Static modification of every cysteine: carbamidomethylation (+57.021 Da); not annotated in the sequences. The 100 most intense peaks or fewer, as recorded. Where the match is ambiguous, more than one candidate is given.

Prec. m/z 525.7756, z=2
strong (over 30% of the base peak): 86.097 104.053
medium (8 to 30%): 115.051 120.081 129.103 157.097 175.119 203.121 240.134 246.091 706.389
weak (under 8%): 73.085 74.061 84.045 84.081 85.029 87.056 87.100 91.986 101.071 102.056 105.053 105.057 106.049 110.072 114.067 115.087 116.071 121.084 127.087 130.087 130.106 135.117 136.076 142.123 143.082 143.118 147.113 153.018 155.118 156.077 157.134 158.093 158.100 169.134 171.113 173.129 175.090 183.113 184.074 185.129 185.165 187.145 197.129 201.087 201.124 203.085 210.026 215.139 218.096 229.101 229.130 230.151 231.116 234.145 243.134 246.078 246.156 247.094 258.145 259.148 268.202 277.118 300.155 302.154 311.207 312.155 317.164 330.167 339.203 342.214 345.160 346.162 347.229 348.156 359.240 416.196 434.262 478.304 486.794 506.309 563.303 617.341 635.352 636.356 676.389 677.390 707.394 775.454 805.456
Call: [Carbamyl]-AMVAEFLAR (strong, 85%); else something else (very weak, 15%)
Modifications: carbamylation on the N-terminus; Molecular formula: C46H75N13O13S; Calculated monoisotopic mass: 1049.5328 Da; Mass error: +3.7 ppm; Bond coverage: 8 of 8; Protein's organism: Vibrio anguillarum; Observed mass: 1049.537 Da
Assignments:
  104.053 immonium M
  86.097 immonium L/I
  246.091 b2
  706.389 y6
  175.119 y1
  120.081 immonium F
  115.051 b1
  203.121 MV-CO internal
  87.056 a1
  345.160 b3
  506.309 y4
  635.352 y5
  143.118 VA-CO internal
  246.156 y2
  218.096 a2
  805.456 y7
  707.394 y6 isotope
  171.113 VA internal
  84.045 immonium E-H2O
  201.087 AE internal
  229.130 y2-NH3
  105.057 immonium M isotope
  87.100 immonium L/I isotope
  158.093 y1-NH3
  359.240 y3
  348.156 AEF internal
  102.056 immonium E
  231.116 MV internal
  247.094 b2 isotope
  121.084 immonium F isotope
  317.164 a3
  416.196 b4
  302.154 MVA internal
  300.155 VAE internal
  157.134 LA-CO internal
  277.118 EF internal
  346.162 b3 isotope
  617.341 y5-H2O
  342.214 y3-NH3
  636.356 y5 isotope
  185.129 LA internal

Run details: The sample derives from Vibrio anguillarum. Protease: trypsin. Recorded with HCD fragmentation (instrument: Q Exactive).